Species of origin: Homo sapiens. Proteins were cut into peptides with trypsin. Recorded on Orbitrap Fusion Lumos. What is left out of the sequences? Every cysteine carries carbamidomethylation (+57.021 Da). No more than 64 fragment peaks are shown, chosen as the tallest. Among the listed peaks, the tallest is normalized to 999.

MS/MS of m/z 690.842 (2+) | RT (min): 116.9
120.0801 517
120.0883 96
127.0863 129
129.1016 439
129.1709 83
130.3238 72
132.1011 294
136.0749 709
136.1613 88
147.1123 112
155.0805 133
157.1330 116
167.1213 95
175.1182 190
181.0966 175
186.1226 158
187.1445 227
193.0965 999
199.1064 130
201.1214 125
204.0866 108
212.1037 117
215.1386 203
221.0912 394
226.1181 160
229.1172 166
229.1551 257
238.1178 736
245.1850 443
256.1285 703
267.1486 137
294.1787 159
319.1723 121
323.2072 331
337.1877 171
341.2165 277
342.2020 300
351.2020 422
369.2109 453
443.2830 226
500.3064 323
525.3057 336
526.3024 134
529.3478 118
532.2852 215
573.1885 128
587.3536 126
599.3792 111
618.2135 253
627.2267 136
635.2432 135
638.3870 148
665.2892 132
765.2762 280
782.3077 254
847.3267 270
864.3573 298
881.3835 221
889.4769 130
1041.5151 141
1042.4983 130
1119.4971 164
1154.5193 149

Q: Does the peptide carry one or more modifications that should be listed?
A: Modifications to report: none.

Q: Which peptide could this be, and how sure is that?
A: GYENGNFVGPTII (confidence 99%)

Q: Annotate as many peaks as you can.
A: 132.1011 y1+ +I, 245.1850 y2+ +I, 443.2830 y4+ +PT, 500.3064 y5+ +G, 599.3792 y6+ +V, 221.0912 b2+ +GY, 635.2432 b6+, 782.3077 b7+ +F, 881.3835 b8+ +V, 618.2135 b6-NH3+, 765.2762 b7-NH3+, 864.3573 b8-NH3+, 193.0965 a2+, 238.1178 GPT-H2O internal, 256.1285 GPT internal, 369.2109 GPTI internal, 120.0801 imm F, 136.0749 imm Y

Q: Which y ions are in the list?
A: y1, y2, y4, y5 and y6.